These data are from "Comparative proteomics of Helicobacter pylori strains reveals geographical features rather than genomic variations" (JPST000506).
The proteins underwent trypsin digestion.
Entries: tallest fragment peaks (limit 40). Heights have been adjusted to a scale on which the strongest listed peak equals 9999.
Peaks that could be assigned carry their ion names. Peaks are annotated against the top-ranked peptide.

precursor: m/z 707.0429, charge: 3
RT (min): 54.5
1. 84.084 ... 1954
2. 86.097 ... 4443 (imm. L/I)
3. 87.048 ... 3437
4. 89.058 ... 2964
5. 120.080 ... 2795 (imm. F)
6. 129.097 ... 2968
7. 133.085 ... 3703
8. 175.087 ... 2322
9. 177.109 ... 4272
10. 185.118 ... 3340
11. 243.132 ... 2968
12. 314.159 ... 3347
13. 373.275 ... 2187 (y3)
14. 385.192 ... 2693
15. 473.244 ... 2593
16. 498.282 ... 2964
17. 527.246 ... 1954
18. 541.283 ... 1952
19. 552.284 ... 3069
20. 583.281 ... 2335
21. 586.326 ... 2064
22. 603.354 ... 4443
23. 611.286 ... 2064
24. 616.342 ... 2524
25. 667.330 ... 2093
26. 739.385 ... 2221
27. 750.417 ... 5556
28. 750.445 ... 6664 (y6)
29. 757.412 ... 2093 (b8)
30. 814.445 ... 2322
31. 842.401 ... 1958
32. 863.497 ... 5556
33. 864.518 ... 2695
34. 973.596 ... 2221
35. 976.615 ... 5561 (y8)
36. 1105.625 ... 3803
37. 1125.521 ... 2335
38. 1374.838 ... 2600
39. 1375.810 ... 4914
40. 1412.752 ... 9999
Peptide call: ALELASTAQEELLFETILK [90%]
Molecular formula: C96H159N21O32; Calculated monoisotopic mass: 2118.1460 Da; Explained intensity: 18%; Cleavages seen: 4 of 18; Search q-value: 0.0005; Protein match: Phosphotransacetylase (Pta) (HP_0905, O25563); Protein positions: 65-83; Neutral mass: 2118.107 Da; Order taken from the database: A1-A8, Q9-E11, F14-T16, I17-K19